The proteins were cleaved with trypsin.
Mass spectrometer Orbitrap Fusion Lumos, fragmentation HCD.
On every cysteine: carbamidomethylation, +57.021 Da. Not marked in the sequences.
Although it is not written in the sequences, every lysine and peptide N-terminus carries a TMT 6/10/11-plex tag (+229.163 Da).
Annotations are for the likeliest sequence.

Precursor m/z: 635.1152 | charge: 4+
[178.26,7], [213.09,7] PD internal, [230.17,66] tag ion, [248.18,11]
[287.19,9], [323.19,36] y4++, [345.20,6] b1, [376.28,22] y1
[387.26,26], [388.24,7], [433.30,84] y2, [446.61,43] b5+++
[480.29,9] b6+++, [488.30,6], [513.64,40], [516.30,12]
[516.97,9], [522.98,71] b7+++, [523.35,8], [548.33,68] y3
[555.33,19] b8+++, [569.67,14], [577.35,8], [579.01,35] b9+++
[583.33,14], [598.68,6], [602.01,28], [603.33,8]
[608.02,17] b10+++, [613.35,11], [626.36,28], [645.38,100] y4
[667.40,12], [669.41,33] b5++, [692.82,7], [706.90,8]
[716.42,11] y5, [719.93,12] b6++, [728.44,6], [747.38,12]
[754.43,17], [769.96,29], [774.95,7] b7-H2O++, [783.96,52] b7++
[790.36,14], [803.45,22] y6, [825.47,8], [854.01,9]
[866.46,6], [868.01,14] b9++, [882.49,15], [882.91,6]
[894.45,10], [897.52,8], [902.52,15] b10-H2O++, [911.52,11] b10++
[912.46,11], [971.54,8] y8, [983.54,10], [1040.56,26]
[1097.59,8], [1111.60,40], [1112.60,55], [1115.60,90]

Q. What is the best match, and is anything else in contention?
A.
1. DKYKDTQPASAPDGK (99%)

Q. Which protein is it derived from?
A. RNA-binding protein 28 (Rbm28, A0A3L7IIC6), residues 193 to 207; the same sequence is also encoded elsewhere (other genes: 1).

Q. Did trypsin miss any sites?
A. Uncut after K2 and K4; total 2.

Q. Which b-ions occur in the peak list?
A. b1, b5, b6, b7, b8, b9 and b10.

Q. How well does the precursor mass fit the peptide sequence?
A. m/z (calc) = 635.1150; error = +0.3 ppm.